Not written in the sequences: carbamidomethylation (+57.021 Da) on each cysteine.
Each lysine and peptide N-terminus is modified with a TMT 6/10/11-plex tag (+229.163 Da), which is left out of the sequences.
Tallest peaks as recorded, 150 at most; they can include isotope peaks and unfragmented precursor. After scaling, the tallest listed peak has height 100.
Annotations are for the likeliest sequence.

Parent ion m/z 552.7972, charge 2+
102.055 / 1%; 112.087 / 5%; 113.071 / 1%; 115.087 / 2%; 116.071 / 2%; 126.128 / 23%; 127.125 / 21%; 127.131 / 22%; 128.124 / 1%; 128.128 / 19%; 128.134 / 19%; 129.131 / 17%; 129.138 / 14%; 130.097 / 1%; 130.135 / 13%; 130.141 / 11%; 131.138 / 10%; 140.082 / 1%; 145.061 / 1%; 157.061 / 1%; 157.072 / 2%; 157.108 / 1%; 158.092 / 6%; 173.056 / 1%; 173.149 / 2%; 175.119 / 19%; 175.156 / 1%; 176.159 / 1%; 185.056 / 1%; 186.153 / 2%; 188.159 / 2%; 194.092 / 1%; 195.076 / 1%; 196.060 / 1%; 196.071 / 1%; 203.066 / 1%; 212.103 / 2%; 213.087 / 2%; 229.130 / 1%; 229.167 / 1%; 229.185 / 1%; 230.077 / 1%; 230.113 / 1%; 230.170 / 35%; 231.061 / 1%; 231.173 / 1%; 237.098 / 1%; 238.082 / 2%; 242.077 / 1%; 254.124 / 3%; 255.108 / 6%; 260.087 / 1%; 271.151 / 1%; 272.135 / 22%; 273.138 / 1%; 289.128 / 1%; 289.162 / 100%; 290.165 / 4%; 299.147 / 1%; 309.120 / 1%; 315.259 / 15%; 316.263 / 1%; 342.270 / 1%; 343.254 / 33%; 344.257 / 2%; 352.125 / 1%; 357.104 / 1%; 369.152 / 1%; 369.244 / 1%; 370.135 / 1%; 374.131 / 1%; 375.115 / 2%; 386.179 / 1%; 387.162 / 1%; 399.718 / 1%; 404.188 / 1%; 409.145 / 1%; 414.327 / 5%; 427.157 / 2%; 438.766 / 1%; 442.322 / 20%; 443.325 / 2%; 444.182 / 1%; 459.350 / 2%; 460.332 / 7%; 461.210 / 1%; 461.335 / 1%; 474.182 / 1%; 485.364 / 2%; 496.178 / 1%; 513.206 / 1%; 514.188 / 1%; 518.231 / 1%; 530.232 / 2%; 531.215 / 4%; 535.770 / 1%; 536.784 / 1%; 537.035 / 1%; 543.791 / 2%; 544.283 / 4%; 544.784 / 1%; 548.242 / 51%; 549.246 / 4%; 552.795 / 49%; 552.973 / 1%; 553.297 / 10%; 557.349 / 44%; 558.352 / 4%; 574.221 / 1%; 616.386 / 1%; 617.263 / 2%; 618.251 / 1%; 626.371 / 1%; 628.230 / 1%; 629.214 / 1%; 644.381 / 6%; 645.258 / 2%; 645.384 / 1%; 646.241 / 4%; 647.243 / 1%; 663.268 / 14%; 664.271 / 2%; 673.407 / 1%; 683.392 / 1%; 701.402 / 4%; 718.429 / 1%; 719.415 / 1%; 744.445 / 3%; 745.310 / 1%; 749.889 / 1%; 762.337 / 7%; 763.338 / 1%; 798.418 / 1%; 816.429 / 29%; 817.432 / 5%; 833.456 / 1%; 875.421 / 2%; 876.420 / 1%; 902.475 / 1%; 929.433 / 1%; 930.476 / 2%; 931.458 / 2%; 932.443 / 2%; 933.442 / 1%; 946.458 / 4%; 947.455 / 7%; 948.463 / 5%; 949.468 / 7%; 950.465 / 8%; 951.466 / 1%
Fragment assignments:
* 112.087 = Imm-R-NH3
* 126.128 = reporter ion
* 127.125 = reporter ion
* 127.131 = reporter ion
* 128.124 = reporter ion
* 128.128 = reporter ion
* 128.134 = reporter ion
* 129.131 = reporter ion
* 129.138 = reporter ion
* 130.135 = reporter ion
* 130.141 = reporter ion
* 131.138 = reporter ion
* 145.061 = int SG
* 157.108 = y1-H2O
* 158.092 = y1-NH3
* 173.056 = int GD
* 175.119 = y1
* 185.056 = int N[+0.9840]S-H2O
* 203.066 = int N[+0.9840]S
* 230.077 = int DN
* 230.170 = tag ion
* 231.173 = tag ion isotope
* 242.077 = int N[+0.9840]SG-H2O
* 260.087 = int N[+0.9840]SG
* 271.151 = y2-H2O
* 272.135 = y2-NH3
* 273.138 = y2-NH3 isotope
* 289.162 = y2
* 290.165 = y2 isotope
* 315.259 = a1
* 316.263 = a1 isotope
* 343.254 = b1
* 344.257 = b1 isotope
* 374.131 = int SGDN
* 375.115 = int N[+0.9840]SGD
* 386.179 = y3-H2O
* 387.162 = y3-NH3
* 404.188 = y3
* 414.327 = a2
* 442.322 = b2
* 443.325 = b2 isotope
* 444.182 = y4-NH3
* 461.210 = y4
* 530.232 = y5-H2O
* 531.215 = y5-NH3
* 543.791 = parent-H2O^2
* 544.283 = parent-NH3^2
* 544.784 = parent-NH3^2 isotope
* 548.242 = y5
* 549.246 = y5 isotope
* 552.795 = parent^2
* 553.297 = parent^2 isotope
* 557.349 = b3
* 558.352 = b3 isotope
* 616.386 = a4
* 626.371 = b4-H2O
* 644.381 = b4
* 645.258 = y6-H2O
* 645.384 = b4 isotope
* 646.241 = y6-NH3
* 647.243 = y6-NH3 isotope
* 663.268 = y6
* 664.271 = y6 isotope
* 673.407 = a5
* 683.392 = b5-H2O
* 701.402 = b5
* 745.310 = y7-NH3
* 762.337 = y7
* 763.338 = y7 isotope
* 798.418 = b6-H2O
* 816.429 = b6
* 817.432 = b6 isotope
* 902.475 = a7
* 930.476 = b7
Top candidate: LVN[+0.9840]SGDNR
Confidence: 99%
Calculated mass: 1103.5774 Da | Mass error: +2.2 ppm | Share of listed intensity explained: 85% | Bond coverage: 7 of 7 | From protein: Scavenger receptor cysteine-rich type 1 protein M130 (Cd163, A0A0G2JVY2) | Location: 159-166 | Taxon: Rattus norvegicus | Precursor neutral mass: 1103.580 Da | Order not shown by the fragments: none

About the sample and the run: In terms of species, the sample is from Rattus norvegicus. Peptides were produced with trypsin as the protease. Instrument: Q Exactive (fragmentation by HCD).